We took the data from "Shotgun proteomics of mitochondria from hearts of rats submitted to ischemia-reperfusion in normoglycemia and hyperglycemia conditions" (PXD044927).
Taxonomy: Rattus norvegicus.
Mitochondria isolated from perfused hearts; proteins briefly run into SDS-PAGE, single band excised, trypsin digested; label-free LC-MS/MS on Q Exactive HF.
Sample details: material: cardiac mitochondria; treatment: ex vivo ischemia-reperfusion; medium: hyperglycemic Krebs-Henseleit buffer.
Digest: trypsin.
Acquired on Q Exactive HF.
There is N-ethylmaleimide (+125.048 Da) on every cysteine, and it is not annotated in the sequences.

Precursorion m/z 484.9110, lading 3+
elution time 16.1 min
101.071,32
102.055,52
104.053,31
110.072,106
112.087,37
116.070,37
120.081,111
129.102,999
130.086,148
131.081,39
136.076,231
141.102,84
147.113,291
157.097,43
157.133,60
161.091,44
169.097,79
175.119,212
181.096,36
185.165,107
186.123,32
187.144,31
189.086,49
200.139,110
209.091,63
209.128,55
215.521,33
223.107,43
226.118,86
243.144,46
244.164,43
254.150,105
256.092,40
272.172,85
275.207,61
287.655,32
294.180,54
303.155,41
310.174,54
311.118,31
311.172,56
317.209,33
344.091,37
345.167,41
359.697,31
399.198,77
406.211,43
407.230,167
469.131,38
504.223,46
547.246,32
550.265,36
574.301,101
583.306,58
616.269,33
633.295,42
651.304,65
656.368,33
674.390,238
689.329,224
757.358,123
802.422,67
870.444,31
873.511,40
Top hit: NKYSGTLDCAKK
Confidence: 99%
Mods: only the fixed ones
Monoisotopic mass: 1451.7079 Da
Matched intensity: 45%
Measured neutral mass: 1451.711 Da
Stretches of unproven order: N1-K2, S4-G5, C9-A10
Identified fragments: 129.10 y1-H2O, 130.09 y1-NH3, 136.08 imm. Y, 147.11 y1, 226.12 b2-NH3, 243.14 b2, 275.21 y2, 287.66 y4++, 345.17 y5++, 406.21 b3, 550.27 b5, 574.30 y4, 633.30 b6-H2O, 651.30 b6, 689.33 y5, 802.42 y6